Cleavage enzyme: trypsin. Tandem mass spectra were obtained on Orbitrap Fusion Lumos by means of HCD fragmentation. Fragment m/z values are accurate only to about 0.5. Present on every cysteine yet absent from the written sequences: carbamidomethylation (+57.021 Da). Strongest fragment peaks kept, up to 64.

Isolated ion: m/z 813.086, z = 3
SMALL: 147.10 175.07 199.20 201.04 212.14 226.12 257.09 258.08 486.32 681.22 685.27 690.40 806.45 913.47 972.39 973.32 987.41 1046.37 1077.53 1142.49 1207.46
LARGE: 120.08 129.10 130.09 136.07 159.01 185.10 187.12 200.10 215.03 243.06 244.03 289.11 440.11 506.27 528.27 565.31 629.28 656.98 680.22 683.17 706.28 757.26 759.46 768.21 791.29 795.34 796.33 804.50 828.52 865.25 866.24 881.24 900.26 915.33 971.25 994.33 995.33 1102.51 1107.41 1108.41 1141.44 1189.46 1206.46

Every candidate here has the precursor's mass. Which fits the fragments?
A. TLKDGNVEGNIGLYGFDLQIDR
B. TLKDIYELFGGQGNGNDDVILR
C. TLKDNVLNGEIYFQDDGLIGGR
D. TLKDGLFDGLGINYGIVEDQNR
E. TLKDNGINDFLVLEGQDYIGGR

E - TLKDNGINDFLVLEGQDYIGGR. Matched fragment ions of the b and y series: 7 for A, 5 for B, 6 for C, 5 for D and 13 for E.

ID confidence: secure
What each peak is: 175.07 y1+, 289.11 y3+, 565.31 y5+, 680.22 y6+, 865.25 y8+, 994.33 y9+, 1107.41 y10+, 1206.46 y11+, 791.29 y14++, 215.03 b2+, 629.28 b6+, 971.25 b9+, 486.32 b9++, 440.11 b4-H2O+, 806.45 b15-H2O++, 187.12 a2+, 120.08 Imm-F, 136.07 Imm-Y, 866.24 y8+ 13C, 972.39 b9+ 13C, 995.33 y9+ 13C, 1108.41 y10+ 13C, 1207.46 y11+ 13C